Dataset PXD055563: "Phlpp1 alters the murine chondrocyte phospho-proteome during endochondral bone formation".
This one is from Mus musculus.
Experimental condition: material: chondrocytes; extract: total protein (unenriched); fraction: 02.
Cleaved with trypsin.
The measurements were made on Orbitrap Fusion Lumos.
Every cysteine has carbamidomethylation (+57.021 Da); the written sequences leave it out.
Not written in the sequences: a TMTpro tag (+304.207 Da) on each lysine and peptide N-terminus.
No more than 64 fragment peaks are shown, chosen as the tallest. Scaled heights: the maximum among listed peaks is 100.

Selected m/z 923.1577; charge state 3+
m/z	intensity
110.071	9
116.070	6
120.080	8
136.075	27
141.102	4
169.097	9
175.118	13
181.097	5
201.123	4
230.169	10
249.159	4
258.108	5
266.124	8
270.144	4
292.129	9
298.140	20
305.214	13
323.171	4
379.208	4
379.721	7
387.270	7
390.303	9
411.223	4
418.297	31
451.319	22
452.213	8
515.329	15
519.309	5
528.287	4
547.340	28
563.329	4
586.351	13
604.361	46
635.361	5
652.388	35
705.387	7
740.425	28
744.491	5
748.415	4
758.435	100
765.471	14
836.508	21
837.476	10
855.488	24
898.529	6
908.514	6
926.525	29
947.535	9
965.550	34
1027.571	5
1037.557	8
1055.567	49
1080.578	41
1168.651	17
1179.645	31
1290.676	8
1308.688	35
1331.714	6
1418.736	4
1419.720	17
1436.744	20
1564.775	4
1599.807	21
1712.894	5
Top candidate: LEGPGPAELYQEVDEAIHQLVR
Posterior probability: 99%
Could also be: none
Modifications: only the fixed ones; Formula: C117[13C]7H196N30[15N]2O39; Calculated monoisotopic mass: 2766.4513 Da; Matched intensity: 89%; Protein match: Rho guanine nucleotide exchange factor 40 (Arhgef40, Q3UPH7); Protein positions: 748-769; Species: Mus musculus; Residues whose order the peaks leave open: P4-G5, L20-V21
What each peak is:
110.071	9	H immonium
116.070	6	unassigned
120.080	8	unassigned
136.075	27	Y immonium
141.102	4	internal PA-28
169.097	9	internal PA
175.118	13	y1
181.097	5	unassigned
201.123	4	unassigned
230.169	10	unassigned
249.159	4	unassigned
258.108	5	internal QE
266.124	8	internal HQ
270.144	4	unassigned
292.129	9	internal YQ
298.140	20	internal PAE
305.214	13	cleaved tag
323.171	4	internal PGPA
379.208	4	internal IHQ
379.721	7	unassigned
387.270	7	y3
390.303	9	a1
411.223	4	internal PAEL
418.297	31	b1
451.319	22	unassigned
452.213	8	internal PGPAE
515.329	15	y4
519.309	5	unassigned
528.287	4	unassigned
547.340	28	b2
563.329	4	unassigned
586.351	13	b3-18
604.361	46	b3
635.361	5	y5-17
652.388	35	y5
705.387	7	unassigned
740.425	28	b5-18
744.491	5	unassigned
748.415	4	unassigned
758.435	100	b5
765.471	14	y6
836.508	21	y7
837.476	10	b6-18
855.488	24	b6
898.529	6	a7
908.514	6	b7-18
926.525	29	b7
947.535	9	y8-18
965.550	34	y8
1027.571	5	a8
1037.557	8	b8-18
1055.567	49	b8
1080.578	41	y9
1168.651	17	b9
1179.645	31	y10
1290.676	8	y11-18
1308.688	35	y11
1331.714	6	b10
1418.736	4	y12-18
1419.720	17	y12-17
1436.744	20	y12
1564.775	4	unassigned
1599.807	21	y13
1712.894	5	y14